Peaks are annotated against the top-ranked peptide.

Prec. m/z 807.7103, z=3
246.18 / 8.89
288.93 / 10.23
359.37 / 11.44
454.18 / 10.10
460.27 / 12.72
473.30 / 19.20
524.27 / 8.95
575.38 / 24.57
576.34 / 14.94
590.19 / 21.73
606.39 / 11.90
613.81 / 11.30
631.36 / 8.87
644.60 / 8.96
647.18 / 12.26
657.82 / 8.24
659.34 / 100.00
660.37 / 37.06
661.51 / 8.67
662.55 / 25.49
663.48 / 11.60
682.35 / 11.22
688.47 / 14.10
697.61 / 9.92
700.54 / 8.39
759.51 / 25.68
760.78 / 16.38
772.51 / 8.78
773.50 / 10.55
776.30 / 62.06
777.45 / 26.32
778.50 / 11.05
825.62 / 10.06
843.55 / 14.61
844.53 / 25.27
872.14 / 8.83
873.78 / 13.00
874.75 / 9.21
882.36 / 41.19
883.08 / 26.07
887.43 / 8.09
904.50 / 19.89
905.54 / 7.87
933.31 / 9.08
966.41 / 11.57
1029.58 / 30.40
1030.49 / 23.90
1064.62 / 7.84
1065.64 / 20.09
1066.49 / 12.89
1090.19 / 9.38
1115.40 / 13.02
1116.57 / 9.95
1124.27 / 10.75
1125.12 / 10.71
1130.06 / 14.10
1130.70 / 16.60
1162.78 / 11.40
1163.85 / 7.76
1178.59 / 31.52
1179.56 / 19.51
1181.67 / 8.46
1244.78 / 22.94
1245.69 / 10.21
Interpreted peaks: b6 = 659.34; y7 = 776.30; y15 2+ = 882.36; b6 iso1 = 660.37; y10 = 1178.59; b9 = 1029.58; y7 iso1 = 777.45; b13 2+ or y7-NH3 = 759.51; y6 = 662.55; y5 = 575.38; b9 iso1 = 1030.49; y8 = 904.50; y10 iso1 = 1179.56; b5 = 473.30; b10 = 1130.70; b8 = 843.55; y4 = 460.27; y6 iso1 = 663.48; y3 = 359.37; b20 2+ or y20-H2O 2+ = 1124.27; y2 = 246.18; a6 = 631.36; y8-NH3 = 887.43; y8 iso1 = 905.54; y9 = 1064.62
Candidate: RGMGAWPSWTLNC[Carbamidomethyl]QNSDTLAR, probability 99%
Modified residues: carbamidomethylation on C13 | Calculated monoisotopic mass: 2420.1114 Da | Precursor error: -1.0 ppm | Share of listed intensity explained: 56% | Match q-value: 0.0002 | Source protein: Lysozyme like 4 (LYZL4, A0A8D1GZ77) | Protein positions: 118-138 | Neutral mass: 2420.109 Da | Order not shown by the fragments: R1-A5, P7-S8, A20-R21

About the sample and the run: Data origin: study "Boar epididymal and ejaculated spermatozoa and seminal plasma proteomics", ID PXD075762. The sample was sourced from Sus scrofa domesticus. Experimental condition: strain: Pietrain; material: epididymal spermatozoa; health: mature fertile; fraction: gel band 18; extract: SDS extraction, SDS-PAGE in-gel tryptic digest. The protease here was trypsin. The measurements used LTQ Orbitrap Velos as the mass spectrometer and CID for fragmentation. Expect fragment mass errors of up to 0.5 m/z.